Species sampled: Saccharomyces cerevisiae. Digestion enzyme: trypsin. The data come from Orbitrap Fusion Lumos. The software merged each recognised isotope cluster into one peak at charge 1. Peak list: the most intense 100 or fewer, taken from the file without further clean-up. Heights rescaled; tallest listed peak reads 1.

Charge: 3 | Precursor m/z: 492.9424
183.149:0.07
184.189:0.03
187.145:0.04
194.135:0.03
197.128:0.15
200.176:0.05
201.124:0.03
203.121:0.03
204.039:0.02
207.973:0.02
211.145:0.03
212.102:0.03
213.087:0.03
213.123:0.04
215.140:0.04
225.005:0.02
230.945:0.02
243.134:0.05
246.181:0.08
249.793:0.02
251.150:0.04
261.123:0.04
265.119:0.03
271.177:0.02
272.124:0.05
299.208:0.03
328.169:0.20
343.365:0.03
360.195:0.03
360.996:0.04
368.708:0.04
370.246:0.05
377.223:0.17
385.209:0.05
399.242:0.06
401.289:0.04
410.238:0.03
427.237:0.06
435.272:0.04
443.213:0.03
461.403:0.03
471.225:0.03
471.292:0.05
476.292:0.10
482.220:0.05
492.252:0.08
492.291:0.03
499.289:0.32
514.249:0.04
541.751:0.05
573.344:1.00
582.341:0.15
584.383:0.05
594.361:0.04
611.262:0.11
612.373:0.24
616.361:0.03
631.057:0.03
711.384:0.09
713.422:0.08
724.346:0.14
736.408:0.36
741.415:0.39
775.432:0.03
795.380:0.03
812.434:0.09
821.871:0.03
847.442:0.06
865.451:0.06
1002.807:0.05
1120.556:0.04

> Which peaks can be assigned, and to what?
y2 +VK = 246.181; y3 +M = 377.223; y4 +V = 476.292; y5 +P = 573.344; y6 +Y = 736.408; y6²⁺ = 368.708; y7 +E = 865.451; b3 +KVA = 299.208; b4 +A = 370.246; b5 +E = 499.289; b6 +L = 612.373; b7 +E = 741.415; y3-NH3 = 360.195; y7-H2O = 847.442; b2-NH3 = 211.145; b6-H2O = 594.361; a2 = 200.176; a5 = 471.292; a7 = 713.422; int. PV = 197.128; int. EL-CO = 215.140; int. EL = 243.134; int. YP = 261.123; int. AAE = 272.124; int. PVM = 328.169; int. AAEL = 385.209; int. PVMV = 427.237; int. AELE = 443.213

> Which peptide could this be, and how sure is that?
{"KVAAELEYPVMVK": "99%"}